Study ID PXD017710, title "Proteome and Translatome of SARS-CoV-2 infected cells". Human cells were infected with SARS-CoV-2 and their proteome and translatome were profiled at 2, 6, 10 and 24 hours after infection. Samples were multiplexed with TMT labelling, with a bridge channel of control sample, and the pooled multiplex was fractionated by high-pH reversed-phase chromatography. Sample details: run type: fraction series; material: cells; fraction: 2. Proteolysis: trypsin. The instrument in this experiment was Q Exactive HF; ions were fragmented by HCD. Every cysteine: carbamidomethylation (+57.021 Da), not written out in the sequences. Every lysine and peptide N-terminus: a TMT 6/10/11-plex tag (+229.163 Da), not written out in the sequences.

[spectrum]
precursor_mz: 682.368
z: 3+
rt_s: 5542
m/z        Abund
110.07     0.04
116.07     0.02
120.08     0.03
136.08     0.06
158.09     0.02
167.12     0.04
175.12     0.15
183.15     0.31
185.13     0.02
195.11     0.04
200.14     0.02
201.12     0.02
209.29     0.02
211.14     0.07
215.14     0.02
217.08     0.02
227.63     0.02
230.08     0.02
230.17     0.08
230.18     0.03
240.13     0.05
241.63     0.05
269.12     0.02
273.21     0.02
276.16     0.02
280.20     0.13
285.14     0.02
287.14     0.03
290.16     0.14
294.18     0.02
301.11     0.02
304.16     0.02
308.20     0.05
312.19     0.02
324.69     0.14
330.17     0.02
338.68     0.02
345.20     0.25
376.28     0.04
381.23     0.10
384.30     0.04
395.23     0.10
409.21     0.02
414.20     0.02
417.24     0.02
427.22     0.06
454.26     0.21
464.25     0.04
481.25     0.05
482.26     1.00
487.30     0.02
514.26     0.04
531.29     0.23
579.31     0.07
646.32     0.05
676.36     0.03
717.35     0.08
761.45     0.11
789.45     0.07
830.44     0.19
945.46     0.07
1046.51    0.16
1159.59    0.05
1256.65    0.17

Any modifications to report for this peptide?
No, none to report.

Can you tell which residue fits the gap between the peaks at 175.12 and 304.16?
The peaks are 129.04 apart, matching glutamate (E) with residue mass 129.04.

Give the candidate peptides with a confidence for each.
1. DHPPIPITDLADNIER - very high

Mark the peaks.
immonium H 110.07 | y1-NH3 158.09 | int(PP-CO) 167.12 | y1 175.12 | int(PI-CO) 183.15 | int(LA) 185.13 | int(PP) 195.11 | int(PI) 211.14 | int(IT) 215.14 | int(TD) 217.08 | int(DN) 230.08 | tag ion 230.17 | b2 2+ 241.63 | y2-NH3 287.14 | b3 2+ 290.16 | int(PIT-H2O) 294.18 | int(ADN) 301.11 | y2 304.16 | int(PPI) 308.20 | int(PIT) 312.19 | int(ITD) 330.17 | b4 2+ 338.68 | b1 345.20 | b5 2+ 395.23 | int(LADN) 414.20 | y3 417.24 | int(PITD) 427.22 | a2 454.26 | b2-H2O 464.25 | b2 482.26 | y4-NH3 514.26 | y4 531.29 | b3 579.31 | y5 646.32 | b4 676.36 | y6 717.35 | a5 761.45 | b5 789.45 | y7 830.44 | y8 945.46 | y9 1046.51 | y10 1159.59 | y11 1256.65

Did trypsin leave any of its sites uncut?
No site was missed.

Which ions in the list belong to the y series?
y1, y2, y3, y4, y5, y6, y7, y8, y9, y10 and y11.

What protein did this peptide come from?
Receptor-type tyrosine-protein phosphatase F (PTPRF, P10586), residues 1328 to 1343.